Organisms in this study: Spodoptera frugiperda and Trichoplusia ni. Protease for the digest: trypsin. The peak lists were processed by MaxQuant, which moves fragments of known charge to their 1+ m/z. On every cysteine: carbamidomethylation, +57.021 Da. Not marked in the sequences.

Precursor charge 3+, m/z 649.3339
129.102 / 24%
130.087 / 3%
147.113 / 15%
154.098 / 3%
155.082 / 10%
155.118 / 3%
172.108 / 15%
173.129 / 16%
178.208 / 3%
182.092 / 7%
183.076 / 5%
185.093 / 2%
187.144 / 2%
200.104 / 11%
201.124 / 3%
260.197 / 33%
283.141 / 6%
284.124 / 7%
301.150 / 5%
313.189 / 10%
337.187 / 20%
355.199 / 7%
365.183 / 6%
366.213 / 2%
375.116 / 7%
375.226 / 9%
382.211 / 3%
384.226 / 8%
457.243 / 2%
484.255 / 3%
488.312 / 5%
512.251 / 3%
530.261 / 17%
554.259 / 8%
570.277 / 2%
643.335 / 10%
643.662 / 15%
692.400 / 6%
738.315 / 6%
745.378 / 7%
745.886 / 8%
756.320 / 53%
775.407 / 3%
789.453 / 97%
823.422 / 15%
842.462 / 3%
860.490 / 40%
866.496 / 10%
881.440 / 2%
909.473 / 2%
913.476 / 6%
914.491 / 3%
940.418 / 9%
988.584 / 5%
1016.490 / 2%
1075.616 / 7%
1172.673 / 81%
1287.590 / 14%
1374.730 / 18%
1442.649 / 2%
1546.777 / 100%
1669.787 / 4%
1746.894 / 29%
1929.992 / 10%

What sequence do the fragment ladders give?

The neutral mass calculated from the precursor m/z 649.3339 and charge 3+ is 1944.980 Da.

The y-ion series, read from the C-terminus, with a start of 19.018 (water plus a proton):
y1 147.113: +128.095 = K
y2 260.197: +113.084 = L/I
y3 375.226: +115.029 = D
y4 488.312: +113.086 = L/I
y6 692.400: +204.088 = a mass that would fit F + G
y7 789.453: +97.053 = P
y8 860.490: +71.037 = A
y9 988.584: +128.094 = K
y10 1075.616: +87.032 = S
y11 1172.673: +97.057 = P
y13 1374.730: +202.057 = a mass that would fit D + S
y15 1546.777: +172.047 = a mass that would fit D + G
y17 1746.894: +200.117 = a mass that would fit L/I + S, or T + V
The whole peptide (MH+) lies 199.09 above the last y ion, matching a mass that would fit A + Q

For the b series, read from the N-terminus and start from a proton (1.007):
b2 200.104: +199.097 = a mass that would fit A + Q
b3 301.150: +101.046 = T
b(n) 457.243: +156.093 = a mass that would fit R, or G + V

Given the precursor mass, the b ion at 301.150 and the y ion at 1546.777 break bonds that are 99.07 apart: V
Given the precursor mass, the b ion at 457.243 and the y ion at 1546.777 break bonds that are 57.03 apart: G
Given the precursor mass, the b ion at 457.243 and the y ion at 1374.730 break bonds that are 115.02 apart: D

Partial sequence: (199.097 Da)TVGD(202.057 Da)PSKAP(204.088 Da)LDLK. Any L could be I.

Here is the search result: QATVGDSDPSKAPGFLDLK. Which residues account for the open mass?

199.097 = QA (calculated 199.096)
202.057 = SD (calculated 202.059)
204.088 = GF (calculated 204.090)
Peptide mass: 1944.979 Da (calculated).

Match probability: 0.99
Annotated peaks:
y1 147.113
y2 260.197
y3 375.226
y4 488.312
y6 692.400
y7 789.453
y8 860.490
y9 988.584
y10 1075.616
y11 1172.673
y13 1374.730
y14^2 745.378
y15 1546.777
y16^2 823.422
y17 1746.894
y18^2 909.473
b2 200.104
b3 301.150
b5 457.243
y1-18 129.102
y1-17 130.087
b2-18 182.092
b2-17 183.076
b3-18 283.141
b3-17 284.124
b4-18 382.211
b6-18 554.259
b8-18 756.320
b12-18^2 570.277
b17-17 1669.787
a2 172.108
prec-18^3 643.335
prec-17^3 643.662
int. PG 155.082
int. TV-28 173.129
int. PS 185.093
int. TV 201.124
int. PSK 313.189
int. GDSD 375.116
int. PSKA 384.226
int. PGFLD 530.261
y14^2 13C 745.886